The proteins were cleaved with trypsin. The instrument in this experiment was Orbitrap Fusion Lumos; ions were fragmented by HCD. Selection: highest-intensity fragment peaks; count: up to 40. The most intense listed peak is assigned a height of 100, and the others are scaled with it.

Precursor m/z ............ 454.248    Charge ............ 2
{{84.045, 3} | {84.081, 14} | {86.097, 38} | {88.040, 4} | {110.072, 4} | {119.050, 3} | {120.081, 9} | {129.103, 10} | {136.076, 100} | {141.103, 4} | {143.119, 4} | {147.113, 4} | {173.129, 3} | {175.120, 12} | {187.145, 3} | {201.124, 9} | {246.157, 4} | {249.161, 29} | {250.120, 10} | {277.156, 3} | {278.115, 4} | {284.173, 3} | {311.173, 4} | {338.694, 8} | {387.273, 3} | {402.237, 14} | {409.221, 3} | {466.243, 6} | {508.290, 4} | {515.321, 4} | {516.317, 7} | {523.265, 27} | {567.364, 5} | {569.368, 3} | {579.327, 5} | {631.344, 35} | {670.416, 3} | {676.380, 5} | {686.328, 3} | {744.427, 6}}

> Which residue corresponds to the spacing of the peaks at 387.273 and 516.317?
Peak-to-peak difference 129.044; matches glutamate (E), residue mass 129.043.

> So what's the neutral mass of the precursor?
906.481 Da, the result of (m/z minus 1.00728) times 2.

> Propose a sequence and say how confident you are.
- YIDEVIR - 95%

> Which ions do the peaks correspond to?
84.045 → Imm-E-H2O
86.097 → Imm-L/I
88.040 → Imm-D
136.076 → Imm-Y
175.120 → y1
249.161 → a2
277.156 → b2
387.273 → y3
516.317 → y4
631.344 → y5
744.427 → y6

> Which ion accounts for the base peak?
The peak at m/z 136.076 comes from Imm-Y, that is, the immonium ion of tyrosine.

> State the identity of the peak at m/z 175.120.
Peak at m/z 175.120, assigned y1: the last residue (R), charge 1+.

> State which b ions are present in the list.
b2.